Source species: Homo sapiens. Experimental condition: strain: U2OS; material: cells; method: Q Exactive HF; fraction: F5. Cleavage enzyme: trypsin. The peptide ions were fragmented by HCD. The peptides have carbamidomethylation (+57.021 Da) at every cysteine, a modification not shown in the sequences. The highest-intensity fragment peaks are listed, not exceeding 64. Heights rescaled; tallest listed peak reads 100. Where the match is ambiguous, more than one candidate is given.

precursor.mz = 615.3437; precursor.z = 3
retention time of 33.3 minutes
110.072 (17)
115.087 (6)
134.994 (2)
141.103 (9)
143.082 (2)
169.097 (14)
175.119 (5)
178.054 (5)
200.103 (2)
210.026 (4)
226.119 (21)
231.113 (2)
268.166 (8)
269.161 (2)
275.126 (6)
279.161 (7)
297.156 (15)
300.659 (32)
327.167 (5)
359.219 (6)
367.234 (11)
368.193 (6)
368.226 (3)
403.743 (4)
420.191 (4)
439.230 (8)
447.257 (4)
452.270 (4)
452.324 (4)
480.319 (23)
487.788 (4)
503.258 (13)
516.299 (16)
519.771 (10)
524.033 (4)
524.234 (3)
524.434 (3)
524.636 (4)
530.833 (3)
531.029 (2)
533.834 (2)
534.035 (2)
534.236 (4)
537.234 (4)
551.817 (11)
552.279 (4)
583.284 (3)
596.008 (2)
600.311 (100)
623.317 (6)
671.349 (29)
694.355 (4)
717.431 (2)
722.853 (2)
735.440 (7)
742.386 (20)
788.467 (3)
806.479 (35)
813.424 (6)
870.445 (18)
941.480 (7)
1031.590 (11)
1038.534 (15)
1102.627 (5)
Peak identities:
internal-AA-CO	115.09
a2	141.10
internal-AA	143.08
b2	169.10
y1	175.12
internal-AGA	200.10
internal-PAG	226.12
b3	268.17
internal-APAG	297.16
y6^2	300.66
internal-PSAA	327.17
b4	367.23
internal-PAGAA	368.19
internal-PAGAAA	439.23
a5	452.32
b5	480.32
y5	503.26
y12^2	519.77
y6-NH3	583.28
y6	600.31
y7	671.35
b8-H2O	717.43
b8	735.44
y8	742.39
b9-H2O	788.47
b9	806.48
y9	813.42
y10	870.45
y11	941.48
b12	1031.59
y12	1038.53
b13	1102.63
Top candidate: PAVVLPSAAPAGAAAPPSGSR
Chance of being right: 99%
Other contenders: none found
PTMs: none
Molecular formula: C81H134N24O25
Theoretical neutral mass: 1842.9952 Da
Error: +7.6 ppm
Intensity explained: 75%
Protein match: ETS domain-containing protein Elk-1 (ELK1, P19419)
Stretches of unproven order: P1-A2, P6-A8, P17-S20